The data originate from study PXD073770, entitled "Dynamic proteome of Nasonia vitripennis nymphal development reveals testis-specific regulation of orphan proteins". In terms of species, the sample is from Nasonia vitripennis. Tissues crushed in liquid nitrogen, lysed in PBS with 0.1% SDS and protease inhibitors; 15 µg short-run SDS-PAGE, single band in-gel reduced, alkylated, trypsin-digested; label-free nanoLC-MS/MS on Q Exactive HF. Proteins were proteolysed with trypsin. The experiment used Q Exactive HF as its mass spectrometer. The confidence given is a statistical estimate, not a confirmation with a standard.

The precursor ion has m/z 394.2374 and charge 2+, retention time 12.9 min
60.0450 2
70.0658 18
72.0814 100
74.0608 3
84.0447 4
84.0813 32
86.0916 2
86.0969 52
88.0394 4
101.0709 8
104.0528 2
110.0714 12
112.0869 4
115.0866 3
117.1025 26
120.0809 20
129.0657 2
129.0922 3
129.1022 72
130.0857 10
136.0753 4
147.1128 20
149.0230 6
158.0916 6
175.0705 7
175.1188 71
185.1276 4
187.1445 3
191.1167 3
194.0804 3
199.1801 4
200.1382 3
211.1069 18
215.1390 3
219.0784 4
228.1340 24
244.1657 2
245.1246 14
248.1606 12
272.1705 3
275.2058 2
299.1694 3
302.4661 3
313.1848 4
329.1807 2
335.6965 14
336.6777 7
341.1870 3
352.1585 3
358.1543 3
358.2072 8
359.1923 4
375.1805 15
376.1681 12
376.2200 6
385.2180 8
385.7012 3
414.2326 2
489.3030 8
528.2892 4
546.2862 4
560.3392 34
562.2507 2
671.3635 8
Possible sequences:
* VQAIQTK (0.99)
PTMs: none
Formula: C34H62N10O11
Calculated mass: 786.4600 Da
Precursor error: +0.4 ppm
Matched intensity: 59%
Bond coverage: 5 of 6
Measured neutral mass: 786.460 Da
Residues the ladder does not order: V1-Q2
Identified fragments:
60.0450 2 unassigned
70.0658 18 unassigned
72.0814 100 imm. V
74.0608 3 imm. T
84.0447 4 imm. Q-NH3
84.0813 32 imm. K-NH3
86.0916 2 unassigned
86.0969 52 imm. L/I
88.0394 4 unassigned
101.0709 8 imm. Q
104.0528 2 unassigned
110.0714 12 unassigned
112.0869 4 unassigned
115.0866 3 unassigned
117.1025 26 unassigned
120.0809 20 unassigned
129.0657 2 unassigned
129.0922 3 unassigned
129.1022 72 y1-H2O
130.0857 10 y1-NH3
136.0753 4 unassigned
147.1128 20 y1
149.0230 6 unassigned
158.0916 6 unassigned
175.0705 7 unassigned
175.1188 71 unassigned
185.1276 4 AI internal
187.1445 3 unassigned
191.1167 3 unassigned
194.0804 3 unassigned
199.1801 4 unassigned
200.1382 3 a2
211.1069 18 b2-NH3
215.1390 3 unassigned
219.0784 4 unassigned
228.1340 24 b2
244.1657 2 unassigned
245.1246 14 unassigned
248.1606 12 y2
272.1705 3 unassigned
275.2058 2 unassigned
299.1694 3 b3
302.4661 3 unassigned
313.1848 4 QAI internal
329.1807 2 unassigned
335.6965 14 y6-H2O^2
336.6777 7 unassigned
341.1870 3 unassigned
352.1585 3 unassigned
358.1543 3 unassigned
358.2072 8 y3-H2O
359.1923 4 y3-NH3
375.1805 15 unassigned
376.1681 12 unassigned
376.2200 6 y3
385.2180 8 unassigned
385.7012 3 unassigned
414.2326 2 AIQT internal
489.3030 8 y4
528.2892 4 unassigned
546.2862 4 unassigned
560.3392 34 y5
562.2507 2 unassigned
671.3635 8 unassigned